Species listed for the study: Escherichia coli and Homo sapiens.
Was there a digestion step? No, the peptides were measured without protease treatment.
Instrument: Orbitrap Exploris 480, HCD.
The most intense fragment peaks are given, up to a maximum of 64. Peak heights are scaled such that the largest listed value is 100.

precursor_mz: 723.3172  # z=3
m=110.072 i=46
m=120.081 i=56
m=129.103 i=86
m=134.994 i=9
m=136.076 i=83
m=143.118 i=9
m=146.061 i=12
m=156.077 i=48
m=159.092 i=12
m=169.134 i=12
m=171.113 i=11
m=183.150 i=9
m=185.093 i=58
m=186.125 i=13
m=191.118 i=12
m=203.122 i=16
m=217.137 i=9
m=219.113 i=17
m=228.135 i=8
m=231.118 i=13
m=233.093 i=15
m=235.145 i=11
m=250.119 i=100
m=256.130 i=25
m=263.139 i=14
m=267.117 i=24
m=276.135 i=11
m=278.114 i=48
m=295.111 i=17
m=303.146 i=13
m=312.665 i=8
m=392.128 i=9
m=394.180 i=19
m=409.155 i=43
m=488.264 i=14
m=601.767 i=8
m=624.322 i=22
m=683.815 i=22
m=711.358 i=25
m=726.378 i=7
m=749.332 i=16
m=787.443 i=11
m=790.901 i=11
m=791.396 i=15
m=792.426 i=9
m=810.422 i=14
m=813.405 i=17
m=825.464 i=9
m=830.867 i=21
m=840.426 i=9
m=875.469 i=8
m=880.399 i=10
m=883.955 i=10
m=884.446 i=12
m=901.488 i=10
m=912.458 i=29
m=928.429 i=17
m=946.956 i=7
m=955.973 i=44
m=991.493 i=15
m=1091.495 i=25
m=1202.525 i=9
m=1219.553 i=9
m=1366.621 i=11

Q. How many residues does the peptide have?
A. 17 residues in total.

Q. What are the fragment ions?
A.
  156.077 y1
  303.146 y2
  488.264 y4
  813.405 y7
  928.429 y8
  1091.495 y9
  1219.553 y10
  1366.621 y11
  683.815 y11²⁺
  749.332 y12²⁺
  830.867 y13²⁺
  880.399 y14²⁺
  278.114 b2
  409.155 b3
  1202.525 y10-NH3
  601.767 y10-NH3²⁺
  392.128 b3-NH3
  250.119 a2
  186.125 int(GK)
  203.122 int(MV-CO)
  231.118 int(MV)
  235.145 int(VY-CO)
  263.139 int(VY)
  267.117 int(YM-CO)
  276.135 int(FQ)
  295.111 int(YM)
  394.180 int(YMV)
  110.072 immonium H
  120.081 immonium F
  136.076 immonium Y

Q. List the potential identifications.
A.
1) NYMVYMFQYDSTHGKFH, very strong

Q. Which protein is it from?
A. Glyceraldehyde-3-phosphate dehydrogenase (GAPDH, P04406, Homo sapiens), residues 41 to 57.

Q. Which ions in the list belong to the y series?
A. y1, y2, y4, y7, y8, y9, y10, y11, y12, y13 and y14.